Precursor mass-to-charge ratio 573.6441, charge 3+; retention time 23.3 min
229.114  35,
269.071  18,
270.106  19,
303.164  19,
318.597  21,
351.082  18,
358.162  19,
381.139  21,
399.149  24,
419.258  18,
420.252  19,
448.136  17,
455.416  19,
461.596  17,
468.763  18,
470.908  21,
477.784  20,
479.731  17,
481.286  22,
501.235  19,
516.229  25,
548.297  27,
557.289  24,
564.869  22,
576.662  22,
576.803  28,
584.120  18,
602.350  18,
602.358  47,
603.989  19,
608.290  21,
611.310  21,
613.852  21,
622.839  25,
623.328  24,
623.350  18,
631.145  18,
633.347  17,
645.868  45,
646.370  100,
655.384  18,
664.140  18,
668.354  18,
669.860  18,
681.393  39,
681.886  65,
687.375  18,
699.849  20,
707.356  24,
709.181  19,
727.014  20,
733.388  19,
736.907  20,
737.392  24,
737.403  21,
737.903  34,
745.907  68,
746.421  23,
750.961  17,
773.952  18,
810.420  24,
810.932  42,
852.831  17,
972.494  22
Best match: VEEASELSKLNVSKSV (99%)
Mods: none | Chemical formula: C73H127N19O28 | Monoisotopic mass: 1717.9098 Da | Explained intensity: 28% | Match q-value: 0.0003 | Protein match: Adenylate cyclase type 9 (Adcy9, P51830) | Protein's organism: Mus musculus | Order not fixed by the main ion series: E6-L7, S8-L10, N11-V12, S13-V16
Assigned peaks:
229.114  35 <b(2)>,
269.071  18 <?>,
270.106  19 <?>,
303.164  19 <SKS internal>,
318.597  21 <?>,
351.082  18 <?>,
358.162  19 <b(3)>,
381.139  21 <?>,
399.149  24 <?>,
419.258  18 <?>,
420.252  19 <y(4)>,
448.136  17 <?>,
455.416  19 <?>,
461.596  17 <?>,
468.763  18 <?>,
470.908  21 <?>,
477.784  20 <?>,
479.731  17 <?>,
481.286  22 <y(9)++>,
501.235  19 <?>,
516.229  25 <b(5)>,
548.297  27 <?>,
557.289  24 <?>,
564.869  22 <?>,
576.662  22 <?>,
576.803  28 <?>,
584.120  18 <?>,
602.350  18 <y(11)++>,
602.358  47 <?>,
603.989  19 <?>,
608.290  21 <?>,
611.310  21 <?>,
613.852  21 <?>,
622.839  25 <?>,
623.328  24 <?>,
623.350  18 <?>,
631.145  18 <?>,
633.347  17 <y(6)>,
645.868  45 <y(12)++>,
646.370  100 <?>,
655.384  18 <?>,
664.140  18 <?>,
668.354  18 <?>,
669.860  18 <?>,
681.393  39 <y(13)++>,
681.886  65 <?>,
687.375  18 <?>,
699.849  20 <?>,
707.356  24 <?>,
709.181  19 <?>,
727.014  20 <?>,
733.388  19 <?>,
736.907  20 <y(14)-H2O++>,
737.392  24 <y(14)-NH3++>,
737.403  21 <y(14)-H2O++ isotope>,
737.903  34 <y(14)-H2O++ 2nd isotope>,
745.907  68 <y(14)++>,
746.421  23 <?>,
750.961  17 <?>,
773.952  18 <?>,
810.420  24 <y(15)++>,
810.932  42 <?>,
852.831  17 <?>,
972.494  22 <?>

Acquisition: The origin of the sample is Mus musculus. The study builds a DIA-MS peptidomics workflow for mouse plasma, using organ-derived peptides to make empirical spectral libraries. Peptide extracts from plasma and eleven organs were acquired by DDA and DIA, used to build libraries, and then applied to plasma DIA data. Sample conditions: material: muscle; extract: endogenous peptide extract. Protease digestion: not performed. The instrument in this experiment was timsTOF HT.